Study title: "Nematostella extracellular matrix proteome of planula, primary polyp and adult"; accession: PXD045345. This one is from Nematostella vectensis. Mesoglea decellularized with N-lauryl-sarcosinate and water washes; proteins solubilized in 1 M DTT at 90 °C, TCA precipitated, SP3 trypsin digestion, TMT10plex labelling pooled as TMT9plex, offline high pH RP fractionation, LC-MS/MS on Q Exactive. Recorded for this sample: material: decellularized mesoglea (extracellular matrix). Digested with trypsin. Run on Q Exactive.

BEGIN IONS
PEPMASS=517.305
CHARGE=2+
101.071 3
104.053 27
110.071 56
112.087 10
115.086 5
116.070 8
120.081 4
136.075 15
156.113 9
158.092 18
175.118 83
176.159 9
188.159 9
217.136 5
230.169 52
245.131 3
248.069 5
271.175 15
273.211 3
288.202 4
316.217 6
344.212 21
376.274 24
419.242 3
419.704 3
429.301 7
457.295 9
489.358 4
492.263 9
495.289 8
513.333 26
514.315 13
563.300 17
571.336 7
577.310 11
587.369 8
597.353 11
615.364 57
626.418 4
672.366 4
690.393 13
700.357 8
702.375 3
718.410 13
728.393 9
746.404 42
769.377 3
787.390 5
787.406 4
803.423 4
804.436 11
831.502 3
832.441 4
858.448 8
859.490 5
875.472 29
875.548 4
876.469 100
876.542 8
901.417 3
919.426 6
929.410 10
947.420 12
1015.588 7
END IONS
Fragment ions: y1 +R at 175.118; y2 +L at 288.202; y3 +M at 419.242; y5 +GT at 577.310; y6 +L at 690.393; b1 +(tmt)-N at 344.212; b2 +L at 457.295; b3 +G at 514.315; b4 +T at 615.364; b5 +M at 746.404; b6 +L at 859.490; y1-NH3 at 158.092; y2-NH3 at 271.175; b4-H2O at 597.353; b5-H2O at 728.393; a1 at 316.217; a2 at 429.301; a4 at 587.369; a5 at 718.410; immonium M at 104.053; immonium R-NH3 at 112.087; tag ion at 230.169
Candidate sequences:
- (tmt)-NLGTMLR | high, 99%
Mods: a TMT 6/10/11-plex tag on the N-terminus
Elemental formula: C41[13C]4H81N12[15N]O12S
Theoretical neutral mass: 1032.5953 Da
Bonds covered: 6 of 6
From protein: Large ribosomal subunit protein uL4 C-terminal domain-containing protein (NEMVEDRAFT_v1g237610, A7SZ61)
Neutral mass: 1032.595 Da